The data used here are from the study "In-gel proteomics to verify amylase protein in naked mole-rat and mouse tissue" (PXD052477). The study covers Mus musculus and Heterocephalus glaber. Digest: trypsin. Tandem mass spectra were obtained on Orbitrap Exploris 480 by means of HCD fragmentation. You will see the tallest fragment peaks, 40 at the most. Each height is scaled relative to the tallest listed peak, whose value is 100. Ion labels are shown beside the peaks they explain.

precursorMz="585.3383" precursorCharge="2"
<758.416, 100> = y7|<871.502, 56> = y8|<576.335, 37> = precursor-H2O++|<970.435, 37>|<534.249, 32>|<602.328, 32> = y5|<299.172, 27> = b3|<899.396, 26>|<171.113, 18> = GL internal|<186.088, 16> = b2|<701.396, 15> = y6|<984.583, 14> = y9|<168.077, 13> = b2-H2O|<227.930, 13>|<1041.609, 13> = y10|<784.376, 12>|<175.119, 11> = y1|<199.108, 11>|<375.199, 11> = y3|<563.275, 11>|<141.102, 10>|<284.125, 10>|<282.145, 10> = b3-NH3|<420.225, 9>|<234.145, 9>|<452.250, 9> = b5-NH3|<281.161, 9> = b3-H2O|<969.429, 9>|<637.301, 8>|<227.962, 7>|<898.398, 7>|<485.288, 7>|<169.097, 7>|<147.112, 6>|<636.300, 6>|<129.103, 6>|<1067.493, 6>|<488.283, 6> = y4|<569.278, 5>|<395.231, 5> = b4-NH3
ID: QGLLGVNIAER 99%
Molecular formula: C50H88N16O16
Error: +4.8 ppm
Bond coverage: 9 of 10
Observed mass: 1168.662 Da
Residues the ladder does not order: A9-E10